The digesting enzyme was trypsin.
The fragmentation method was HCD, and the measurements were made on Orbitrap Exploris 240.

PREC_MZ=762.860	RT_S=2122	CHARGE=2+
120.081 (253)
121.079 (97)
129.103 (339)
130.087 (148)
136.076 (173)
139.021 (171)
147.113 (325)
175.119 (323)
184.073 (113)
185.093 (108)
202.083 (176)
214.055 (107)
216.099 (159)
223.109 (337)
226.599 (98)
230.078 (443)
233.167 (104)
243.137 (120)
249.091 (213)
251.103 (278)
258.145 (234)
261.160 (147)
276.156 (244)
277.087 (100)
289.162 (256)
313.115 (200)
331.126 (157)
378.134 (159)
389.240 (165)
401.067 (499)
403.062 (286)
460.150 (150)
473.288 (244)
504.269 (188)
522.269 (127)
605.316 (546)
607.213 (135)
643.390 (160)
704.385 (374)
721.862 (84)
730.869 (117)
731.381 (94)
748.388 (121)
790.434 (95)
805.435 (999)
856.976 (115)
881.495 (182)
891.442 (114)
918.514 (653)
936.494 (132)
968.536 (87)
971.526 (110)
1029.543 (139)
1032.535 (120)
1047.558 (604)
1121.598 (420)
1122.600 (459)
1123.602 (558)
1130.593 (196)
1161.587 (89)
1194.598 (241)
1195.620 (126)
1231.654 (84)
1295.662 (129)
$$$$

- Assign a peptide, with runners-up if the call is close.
  NDTM[+15.9949]ELTVTDIEK
Probability: 99%

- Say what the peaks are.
  147.11 y1+; 276.16 y2+; 389.24 y3+; 504.27 y4+; 605.32 y5+; 704.39 y6+; 805.44 y7+; 918.51 y8+; 1047.56 y9+; 1194.60 y10+; 230.08 b2+; 331.13 b3+; 129.10 y1-H2O+; 130.09 y1-NH3+; 258.15 y2-H2O+; 1029.54 y9-H2O+; 1130.59 y10-CH4SO+; 1231.65 y11-CH4SO+; 313.12 b3-H2O+; 460.15 b4-H2O+; 202.08 a2+; 243.14 int. EL; 249.09 int. TM[+15.9949]; 277.09 int. M[+15.9949]E; 378.13 int. TM[+15.9949]E
Further peaks fit a co-eluting peptide: SYLENQM[+15.9949]AVALGGR/2 at m/z 762.88, with 175.12 y1+; 251.10 b2+; 289.16 y3+; 473.29 y5+; 643.39 y7+; 1032.54 y10+